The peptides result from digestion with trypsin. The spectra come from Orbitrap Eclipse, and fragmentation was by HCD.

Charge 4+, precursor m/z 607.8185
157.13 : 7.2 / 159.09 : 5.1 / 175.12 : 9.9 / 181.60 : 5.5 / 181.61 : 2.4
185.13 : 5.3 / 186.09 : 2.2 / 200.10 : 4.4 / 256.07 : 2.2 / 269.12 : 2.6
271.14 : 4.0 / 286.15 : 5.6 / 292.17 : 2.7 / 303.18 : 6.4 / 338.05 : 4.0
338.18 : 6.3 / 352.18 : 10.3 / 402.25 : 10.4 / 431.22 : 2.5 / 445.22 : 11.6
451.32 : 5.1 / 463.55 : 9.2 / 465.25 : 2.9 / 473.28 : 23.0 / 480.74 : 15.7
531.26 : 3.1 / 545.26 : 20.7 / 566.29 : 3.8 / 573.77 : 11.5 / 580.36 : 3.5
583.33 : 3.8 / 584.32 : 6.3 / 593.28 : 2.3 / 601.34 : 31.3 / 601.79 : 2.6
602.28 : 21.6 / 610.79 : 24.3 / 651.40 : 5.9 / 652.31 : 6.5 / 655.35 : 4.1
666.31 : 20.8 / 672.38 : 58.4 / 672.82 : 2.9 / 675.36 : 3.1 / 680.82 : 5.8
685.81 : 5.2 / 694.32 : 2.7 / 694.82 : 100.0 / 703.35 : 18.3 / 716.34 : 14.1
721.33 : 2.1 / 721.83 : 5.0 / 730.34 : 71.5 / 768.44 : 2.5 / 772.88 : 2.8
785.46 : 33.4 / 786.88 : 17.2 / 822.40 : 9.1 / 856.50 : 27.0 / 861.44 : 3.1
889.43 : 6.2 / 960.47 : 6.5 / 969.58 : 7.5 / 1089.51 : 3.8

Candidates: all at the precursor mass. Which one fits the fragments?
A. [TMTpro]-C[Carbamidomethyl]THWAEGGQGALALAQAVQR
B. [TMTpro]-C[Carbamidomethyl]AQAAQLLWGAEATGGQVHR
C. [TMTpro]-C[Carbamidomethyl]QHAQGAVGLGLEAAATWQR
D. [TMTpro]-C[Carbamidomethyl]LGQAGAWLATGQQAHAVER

A
Series b and y, matched ions: 26 for A, 3 for B, 4 for C and 3 for D.

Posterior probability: 99%
Labelled peaks: b10++ at 694.82; b11++ at 730.34; y6 at 672.38; y7 at 785.46; y5 at 601.34; y8 at 856.50; y4 at 473.28; b8++ at 602.28; b9++ at 666.31; b6++ at 545.26; b3 at 703.35; b12++ at 786.88; b5++ at 480.74; b4++ at 445.22; b7++ at 573.77; y3 at 402.25; b3++ at 352.18; y1 at 175.12; b13++ at 822.40; y9 at 969.58; int AL-CO at 157.13; b5 at 960.47; y2 at 303.18; y5-NH3 at 584.32; b4 at 889.43; y2-NH3 at 286.15; int AL at 185.13; b10-H2O++ at 685.81; W immonium at 159.09; b11-NH3++ at 721.83; int AQ at 200.10; int AQA at 271.14; b2 at 566.29; b6 at 1089.51; a4 at 861.44; a3 at 675.36; b1 at 465.25; y7-NH3 at 768.44; b8-H2O++ at 593.28; int GQ at 186.09; b11-H2O++ at 721.33